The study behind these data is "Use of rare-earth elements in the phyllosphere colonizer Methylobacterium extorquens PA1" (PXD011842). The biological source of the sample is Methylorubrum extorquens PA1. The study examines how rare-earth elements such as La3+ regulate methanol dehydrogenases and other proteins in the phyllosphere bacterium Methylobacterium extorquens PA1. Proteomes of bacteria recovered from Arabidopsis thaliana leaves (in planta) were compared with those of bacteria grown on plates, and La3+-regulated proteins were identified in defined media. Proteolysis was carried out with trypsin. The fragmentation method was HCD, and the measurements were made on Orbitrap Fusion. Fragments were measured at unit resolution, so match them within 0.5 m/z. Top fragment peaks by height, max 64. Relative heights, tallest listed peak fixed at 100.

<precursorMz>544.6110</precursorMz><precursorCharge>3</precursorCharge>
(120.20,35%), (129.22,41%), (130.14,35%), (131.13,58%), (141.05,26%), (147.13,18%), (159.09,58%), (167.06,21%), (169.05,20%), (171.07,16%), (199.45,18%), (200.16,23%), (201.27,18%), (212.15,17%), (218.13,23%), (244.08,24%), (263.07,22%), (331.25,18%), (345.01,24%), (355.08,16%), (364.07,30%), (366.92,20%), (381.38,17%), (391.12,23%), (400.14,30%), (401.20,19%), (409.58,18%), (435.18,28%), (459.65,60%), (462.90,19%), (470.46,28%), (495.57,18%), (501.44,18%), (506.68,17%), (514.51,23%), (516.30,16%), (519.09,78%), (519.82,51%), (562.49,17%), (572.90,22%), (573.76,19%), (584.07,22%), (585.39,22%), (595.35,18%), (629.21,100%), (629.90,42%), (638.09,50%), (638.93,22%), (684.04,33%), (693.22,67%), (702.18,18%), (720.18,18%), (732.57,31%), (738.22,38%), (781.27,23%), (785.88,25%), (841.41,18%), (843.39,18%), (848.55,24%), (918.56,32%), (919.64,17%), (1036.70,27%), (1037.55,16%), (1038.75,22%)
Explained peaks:
y1 +K 147.13
y2 +A 218.13
y3 +I 331.25
y5 +YT 595.35
y6 +H 732.57
y6^2 366.92
y7 +W 918.56
y7^2 459.65
y8^2 +L 516.30
y10^2 +QD 638.09
y11^2 +Q 702.18
y13^2 +SA 781.27
b9^2 519.09
y1-H2O 129.22
y2-H2O 200.16
b2-H2O 141.05
b3-H2O 212.15
a2 131.13
y7 M+1 919.64
Candidate sequences: {"ASAQQDLWHYTIAK": "firm"}
Formula: C74H110N20O22 | Theoretical neutral mass: 1630.8104 Da | Share of listed intensity explained: 33% | Bonds covered: 10 of 13 | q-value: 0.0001